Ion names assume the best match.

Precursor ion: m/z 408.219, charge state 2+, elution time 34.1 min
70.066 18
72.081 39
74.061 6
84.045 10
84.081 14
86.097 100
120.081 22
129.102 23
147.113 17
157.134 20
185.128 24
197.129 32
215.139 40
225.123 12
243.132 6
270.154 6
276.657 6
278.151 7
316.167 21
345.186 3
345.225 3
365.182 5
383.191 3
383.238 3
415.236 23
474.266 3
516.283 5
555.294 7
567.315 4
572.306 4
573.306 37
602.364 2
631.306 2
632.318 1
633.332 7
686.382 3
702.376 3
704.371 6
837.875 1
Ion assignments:
- y1 +R(+10), 185.128
- y2 +M, 316.167
- y3 +V, 415.236
- y4 +T, 516.283
- y5 +G, 573.306
- y6 +L, 686.382
- b2 +EL, 243.132
- b6, 631.306
- y5-H2O, 555.294
- y5-H2O++, 278.151
- b2-H2O, 225.123
- b4-H2O, 383.191
- a2, 215.139
- Imm-V, 72.081
- Imm-T, 74.061
- Imm-E-H2O, 84.045
- Imm-L/I, 86.097
Likeliest peptide: ELGTVMR(+10), probability 0.99
Modified residues: a heavy SILAC label on R7
Elemental formula: C27[13C]6H60N6[15N]4O11S
Cleavages seen: 6 of 6
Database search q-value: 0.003
Stretches of unproven order: none

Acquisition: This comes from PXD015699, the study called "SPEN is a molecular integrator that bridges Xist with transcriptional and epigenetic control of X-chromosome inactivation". The sample derives from Mus musculus. Sample details: material: nuclear extract; extract: GFP-trap immunoprecipitate. Protein cleavage by trypsin. Which instrument and fragmentation? Q Exactive HF-X and HCD.